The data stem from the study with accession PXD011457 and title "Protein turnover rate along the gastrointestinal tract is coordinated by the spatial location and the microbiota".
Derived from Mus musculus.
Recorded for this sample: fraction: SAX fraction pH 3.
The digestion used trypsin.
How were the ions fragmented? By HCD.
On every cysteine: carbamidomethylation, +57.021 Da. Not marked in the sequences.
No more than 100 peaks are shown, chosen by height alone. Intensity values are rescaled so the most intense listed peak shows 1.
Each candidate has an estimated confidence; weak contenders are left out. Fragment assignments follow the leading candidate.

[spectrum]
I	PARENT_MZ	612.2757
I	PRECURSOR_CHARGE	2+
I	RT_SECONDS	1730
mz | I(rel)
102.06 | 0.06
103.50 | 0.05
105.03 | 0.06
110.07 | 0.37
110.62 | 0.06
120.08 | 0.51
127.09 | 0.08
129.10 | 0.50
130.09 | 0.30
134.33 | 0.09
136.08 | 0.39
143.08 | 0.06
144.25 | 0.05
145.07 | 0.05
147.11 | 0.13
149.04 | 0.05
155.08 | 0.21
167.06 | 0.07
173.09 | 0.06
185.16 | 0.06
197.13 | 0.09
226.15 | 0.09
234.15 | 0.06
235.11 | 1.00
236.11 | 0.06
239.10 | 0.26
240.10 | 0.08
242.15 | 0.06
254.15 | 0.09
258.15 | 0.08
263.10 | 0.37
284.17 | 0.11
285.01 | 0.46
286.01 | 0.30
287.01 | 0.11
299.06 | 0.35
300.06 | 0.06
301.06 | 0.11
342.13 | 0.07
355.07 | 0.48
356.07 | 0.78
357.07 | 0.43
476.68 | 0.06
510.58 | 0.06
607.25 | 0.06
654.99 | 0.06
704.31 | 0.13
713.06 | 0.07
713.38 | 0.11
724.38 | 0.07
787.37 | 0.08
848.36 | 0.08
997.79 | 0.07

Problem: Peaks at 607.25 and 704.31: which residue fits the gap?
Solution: gap=97.06; residue=proline (P); residue mass=97.05

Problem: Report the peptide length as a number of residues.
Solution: 11 residues long.

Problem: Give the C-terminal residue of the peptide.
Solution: K (lysine).

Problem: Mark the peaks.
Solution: 147.11 = y1 +K, 607.25 = y5, 704.31 = y6 +P, 848.36 = y8 +GS, 263.10 = b2 +DF, 129.10 = y1-H2O, 130.09 = y1-NH3, 258.15 = y2-H2O, 235.11 = a2, 342.13 = internal-PED, 102.06 = imm. E, 120.08 = imm. F, 236.11 = a2 13C

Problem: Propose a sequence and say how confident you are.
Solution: DFLGSPEDSEK (0.99)

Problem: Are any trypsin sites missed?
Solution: Missed cleavages: none.

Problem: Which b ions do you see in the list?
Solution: b2.

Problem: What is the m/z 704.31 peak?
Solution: m/z 704.31 is identified as y6, representing the last 6 residues (PEDSEK), charge 1+.